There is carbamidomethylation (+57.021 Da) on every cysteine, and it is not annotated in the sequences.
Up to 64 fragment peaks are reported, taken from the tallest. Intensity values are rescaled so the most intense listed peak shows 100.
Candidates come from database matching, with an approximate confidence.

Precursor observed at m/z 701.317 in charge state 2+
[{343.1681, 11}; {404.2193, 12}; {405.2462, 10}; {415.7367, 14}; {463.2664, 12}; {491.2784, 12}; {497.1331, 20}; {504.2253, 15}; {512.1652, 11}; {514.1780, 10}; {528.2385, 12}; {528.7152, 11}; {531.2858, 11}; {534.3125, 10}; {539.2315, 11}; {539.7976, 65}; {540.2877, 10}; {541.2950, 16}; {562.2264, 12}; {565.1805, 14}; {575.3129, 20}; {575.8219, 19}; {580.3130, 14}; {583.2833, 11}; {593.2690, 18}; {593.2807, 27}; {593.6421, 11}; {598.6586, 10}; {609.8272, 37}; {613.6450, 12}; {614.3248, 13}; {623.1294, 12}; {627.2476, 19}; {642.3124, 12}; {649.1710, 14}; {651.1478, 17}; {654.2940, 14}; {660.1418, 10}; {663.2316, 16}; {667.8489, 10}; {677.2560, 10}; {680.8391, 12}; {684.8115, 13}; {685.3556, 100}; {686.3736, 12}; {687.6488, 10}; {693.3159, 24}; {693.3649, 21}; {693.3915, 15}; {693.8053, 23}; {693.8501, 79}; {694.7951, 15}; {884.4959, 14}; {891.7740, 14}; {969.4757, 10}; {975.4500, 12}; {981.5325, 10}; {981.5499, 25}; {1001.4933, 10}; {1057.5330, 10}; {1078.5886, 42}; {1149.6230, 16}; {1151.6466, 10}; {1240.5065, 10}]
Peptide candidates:
* TDHCLNEANVTK [90%]
Modified residues: only the fixed ones
Monoisotopic mass: 1400.6354 Da
Cleavages seen: 3 of 11
Neutral mass: 1400.619 Da
Peak assignments:
514.1780 b4
593.2807 y10 2+
627.2476 b5

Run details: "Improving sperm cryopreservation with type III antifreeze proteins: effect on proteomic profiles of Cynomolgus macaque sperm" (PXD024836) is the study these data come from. Recorded for this sample: organism: Macaca fascicularis; material: sperm. The enzyme used for digestion was trypsin. Acquired on timsTOF Pro.